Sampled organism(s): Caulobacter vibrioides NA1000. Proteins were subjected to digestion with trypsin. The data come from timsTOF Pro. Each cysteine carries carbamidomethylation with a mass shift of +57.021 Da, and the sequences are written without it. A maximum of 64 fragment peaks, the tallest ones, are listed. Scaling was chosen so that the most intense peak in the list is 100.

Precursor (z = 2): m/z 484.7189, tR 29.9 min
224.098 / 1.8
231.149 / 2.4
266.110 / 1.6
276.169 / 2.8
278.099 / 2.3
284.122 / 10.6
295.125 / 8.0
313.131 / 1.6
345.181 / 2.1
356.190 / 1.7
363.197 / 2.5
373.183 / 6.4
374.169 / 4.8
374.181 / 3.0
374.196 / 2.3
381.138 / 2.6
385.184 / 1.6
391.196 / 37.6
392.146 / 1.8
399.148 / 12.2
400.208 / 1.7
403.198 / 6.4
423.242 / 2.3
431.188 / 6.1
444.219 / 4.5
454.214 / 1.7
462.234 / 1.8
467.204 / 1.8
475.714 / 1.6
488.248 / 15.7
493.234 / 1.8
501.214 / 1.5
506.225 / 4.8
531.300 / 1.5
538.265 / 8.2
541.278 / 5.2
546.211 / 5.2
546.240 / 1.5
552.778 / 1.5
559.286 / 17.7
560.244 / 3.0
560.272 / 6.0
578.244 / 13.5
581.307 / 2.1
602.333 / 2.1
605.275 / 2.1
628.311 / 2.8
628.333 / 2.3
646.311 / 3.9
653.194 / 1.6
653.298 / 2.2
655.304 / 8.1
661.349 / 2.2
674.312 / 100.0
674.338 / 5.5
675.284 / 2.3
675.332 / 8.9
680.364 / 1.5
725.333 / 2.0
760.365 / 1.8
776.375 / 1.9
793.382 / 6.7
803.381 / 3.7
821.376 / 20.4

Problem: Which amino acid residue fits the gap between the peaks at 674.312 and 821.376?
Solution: Peak-to-peak difference 147.064; matches phenylalanine (F), residue mass 147.068.

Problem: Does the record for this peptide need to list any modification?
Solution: None to report.

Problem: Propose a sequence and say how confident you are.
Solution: {"KFDPADFE": "99%"}

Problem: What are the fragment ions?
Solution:
276.17	b2
284.12	internal DPA
295.13	y2
363.20	a3
373.18	b3-H2O
374.17	b3-NH3
391.20	b3
392.15	y3-H2O
399.15	internal DPAD
431.19	internal FDPA
475.71	precursor-H2O^2
488.25	b4
541.28	b5-H2O
559.29	b5
578.24	y5
674.31	b6
793.38	a7
821.38	b7